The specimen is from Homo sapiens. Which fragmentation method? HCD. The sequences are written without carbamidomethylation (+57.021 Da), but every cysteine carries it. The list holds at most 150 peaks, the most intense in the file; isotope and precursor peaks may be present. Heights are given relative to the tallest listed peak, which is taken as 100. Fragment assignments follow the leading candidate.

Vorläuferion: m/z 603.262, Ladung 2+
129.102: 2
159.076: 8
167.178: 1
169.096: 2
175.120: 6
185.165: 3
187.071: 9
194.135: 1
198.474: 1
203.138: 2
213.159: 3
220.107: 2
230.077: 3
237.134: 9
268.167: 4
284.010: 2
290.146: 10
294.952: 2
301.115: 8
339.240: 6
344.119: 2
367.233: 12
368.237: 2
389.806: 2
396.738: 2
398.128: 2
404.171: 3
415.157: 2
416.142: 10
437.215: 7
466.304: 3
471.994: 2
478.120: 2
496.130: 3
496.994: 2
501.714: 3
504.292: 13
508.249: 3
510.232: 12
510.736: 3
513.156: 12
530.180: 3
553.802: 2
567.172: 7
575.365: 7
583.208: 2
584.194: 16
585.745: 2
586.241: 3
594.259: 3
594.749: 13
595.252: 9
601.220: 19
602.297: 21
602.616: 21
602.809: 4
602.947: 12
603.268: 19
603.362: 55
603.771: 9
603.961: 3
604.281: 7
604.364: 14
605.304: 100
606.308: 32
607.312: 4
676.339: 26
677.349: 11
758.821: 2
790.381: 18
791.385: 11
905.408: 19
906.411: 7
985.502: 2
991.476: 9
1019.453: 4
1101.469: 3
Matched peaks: 175.120 is y1, 290.146 is y2, 437.215 is y3, 508.249 is y4, 605.304 is y5, 676.339 is y6, 790.381 is y7, 905.408 is y8, 1019.453 is y9, 510.232 is y9(2+), 187.071 is b2, 301.115 is b3, 416.142 is b4, 530.180 is b5, 601.220 is b6, 501.714 is y9-17(2+), 398.128 is b4-18, 513.156 is b5-17, 583.208 is b6-18, 584.194 is b6-17, 159.076 is a2, 594.259 is p-18(2+), 594.749 is p-17(2+), 169.096 is internal AP, 230.077 is internal ND, 344.119 is internal NDN, 415.157 is internal ANDN, 510.736 is y9(2+) 13C, 595.252 is p-17(2+) 13C, 606.308 is y5 13C, 607.312 is y5 13C2, 677.349 is y6 13C, 791.385 is y7 13C, 906.411 is y8 13C
Peptide call: DANDNAPAFDR
Reliability: high, 99%
Modifications: none; Elemental formula: C49H72N16O20; Theoretical neutral mass: 1204.5109 Da; Intensity explained: 58%; Protein match: Protocadherin alpha-4 (PCDHA4, Q9UN74); Position in protein: 234-244; Species: Homo sapiens